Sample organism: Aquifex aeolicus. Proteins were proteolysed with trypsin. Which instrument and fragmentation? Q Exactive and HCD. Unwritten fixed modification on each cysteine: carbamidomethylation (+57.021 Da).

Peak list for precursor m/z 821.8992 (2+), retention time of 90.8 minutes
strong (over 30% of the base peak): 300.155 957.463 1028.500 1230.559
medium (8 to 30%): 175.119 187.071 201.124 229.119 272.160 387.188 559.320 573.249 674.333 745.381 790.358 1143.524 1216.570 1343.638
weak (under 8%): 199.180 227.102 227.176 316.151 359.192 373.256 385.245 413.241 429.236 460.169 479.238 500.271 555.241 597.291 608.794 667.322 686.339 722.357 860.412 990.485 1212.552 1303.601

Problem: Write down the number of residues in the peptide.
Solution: It contains 16 residues.

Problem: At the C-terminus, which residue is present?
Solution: That is arginine (R).

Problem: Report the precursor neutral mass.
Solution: Subtract 1.00728 from the m/z and multiply the result by 2: 1641.784 Da.

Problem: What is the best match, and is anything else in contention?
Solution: GEIISDAPDADGEVVR
Confidence: almost certain, 99%

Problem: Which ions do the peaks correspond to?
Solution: y9 (957.463), y12 (1230.559), b3 (300.155), y10 (1028.500), y11 (1143.524), y5 (559.320), b2 (187.071), y7 (745.381), y13 (1343.638), a3 (272.160), int ISDA (387.188), int EV (229.119), int IS (201.124), y1 (175.119), b4 (413.241), int ISD (316.151), y9²⁺ (479.238), y3 (373.256), y8 (860.412), int II-CO (199.180), int IISD (429.236), a4 (385.245), b5 (500.271), b7 (686.339), y12-H2O (1212.552), int II (227.176), b6-H2O (597.291)

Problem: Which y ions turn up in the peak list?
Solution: y1, y3, y5, y7, y8, y9, y10, y11, y12 and y13.

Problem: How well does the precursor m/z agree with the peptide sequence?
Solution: Theoretical m/z = 821.8996, thus error = -0.5 ppm.